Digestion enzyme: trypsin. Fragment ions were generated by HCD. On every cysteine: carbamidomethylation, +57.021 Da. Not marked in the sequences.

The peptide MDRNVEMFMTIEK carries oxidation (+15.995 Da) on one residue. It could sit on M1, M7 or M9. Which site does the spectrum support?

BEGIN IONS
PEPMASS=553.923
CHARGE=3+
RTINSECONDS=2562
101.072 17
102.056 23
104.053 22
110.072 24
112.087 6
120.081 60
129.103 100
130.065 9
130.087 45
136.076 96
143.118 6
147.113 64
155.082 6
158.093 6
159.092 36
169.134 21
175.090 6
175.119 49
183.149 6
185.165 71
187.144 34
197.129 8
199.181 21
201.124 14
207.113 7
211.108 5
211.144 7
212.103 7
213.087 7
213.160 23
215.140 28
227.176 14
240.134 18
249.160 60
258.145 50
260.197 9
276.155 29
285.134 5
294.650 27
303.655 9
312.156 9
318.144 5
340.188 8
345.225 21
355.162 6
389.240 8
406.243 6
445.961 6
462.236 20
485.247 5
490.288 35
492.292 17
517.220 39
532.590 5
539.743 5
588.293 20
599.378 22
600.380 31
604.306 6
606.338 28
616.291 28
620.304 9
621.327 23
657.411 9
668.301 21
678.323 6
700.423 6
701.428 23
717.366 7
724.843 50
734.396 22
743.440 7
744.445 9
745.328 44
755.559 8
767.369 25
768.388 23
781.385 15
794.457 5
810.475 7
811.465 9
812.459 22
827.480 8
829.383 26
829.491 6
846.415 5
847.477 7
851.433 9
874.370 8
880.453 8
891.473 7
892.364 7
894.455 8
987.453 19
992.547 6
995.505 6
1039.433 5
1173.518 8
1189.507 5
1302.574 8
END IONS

The peptide is MDRNVEM(+15.99)FMTIEK, with the modification on M7. M7 fits y5 at 621.327, y6 at 768.388 and b7 at 892.364; the alternative, M9, fails to. Putting the modification on M7 matches b4 at 517.220, b5 at 616.291 and b6 at 745.328; putting it on M1 does not.

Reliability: secure
Peak identities: 102.056 -> imm. E | 104.053 -> imm. M | 112.087 -> imm. R-NH3 | 120.081 -> imm. F | 129.103 -> y1-H2O | 130.087 -> y1-NH3 | 147.113 -> y1 | 258.145 -> y2-H2O | 276.155 -> y2 | 389.240 -> y3 | 485.247 -> internal DRNV | 490.288 -> y4 | 517.220 -> b4 | 532.590 -> precursor-CH4SO+++ | 588.293 -> a5 | 604.306 -> y5-NH3 | 616.291 -> b5 | 621.327 -> y5 | 745.328 -> b6 | 768.388 -> y6 | 851.433 -> y7-CH4SO | 892.364 -> b7 | 1039.433 -> b8